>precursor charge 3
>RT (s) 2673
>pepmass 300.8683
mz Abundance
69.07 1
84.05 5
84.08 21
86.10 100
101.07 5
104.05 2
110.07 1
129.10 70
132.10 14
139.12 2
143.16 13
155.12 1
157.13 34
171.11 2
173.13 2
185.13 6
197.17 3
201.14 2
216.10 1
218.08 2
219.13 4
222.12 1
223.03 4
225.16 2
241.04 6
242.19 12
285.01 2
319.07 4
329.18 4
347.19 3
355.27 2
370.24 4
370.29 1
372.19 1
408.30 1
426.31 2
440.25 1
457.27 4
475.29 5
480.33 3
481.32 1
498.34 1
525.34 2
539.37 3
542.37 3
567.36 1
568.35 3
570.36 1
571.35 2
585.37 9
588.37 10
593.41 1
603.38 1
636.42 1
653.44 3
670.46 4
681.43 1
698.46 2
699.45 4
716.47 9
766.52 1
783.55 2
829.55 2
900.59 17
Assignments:
mz,ion
132.10,y(1) +L
219.13,y(2) +S
347.19,y(3) +Q
475.29,y(4) +K
588.37,y(5) +L
716.47,y(6) +K
829.55,y(7) +L
185.13,b(2) +AL
426.31,b(4) +KL
329.18,y(3)-H2O
457.27,y(4)-H2O
570.36,y(5)-H2O
571.35,y(5)-NH3
698.46,y(6)-H2O
408.30,b(4)-H2O
157.13,a(2)
900.59,precursor
216.10,int QS
242.19,int LK
355.27,int LKL
370.29,int KLK
498.34,int KLKQ
84.05,Imm-Q-NH3
84.08,Imm-K-NH3
86.10,Imm-L/I
101.07,Imm-Q
Matches: {"ALKLKQSL": "confident, 99%"}
Matched intensity: 61%
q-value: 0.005
Neutral mass: 899.583 Da

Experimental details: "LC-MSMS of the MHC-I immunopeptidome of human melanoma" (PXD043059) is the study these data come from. Sample species: Homo sapiens. A protease was not used on the sample before the peptides were measured. These spectra were measured on orbitrap.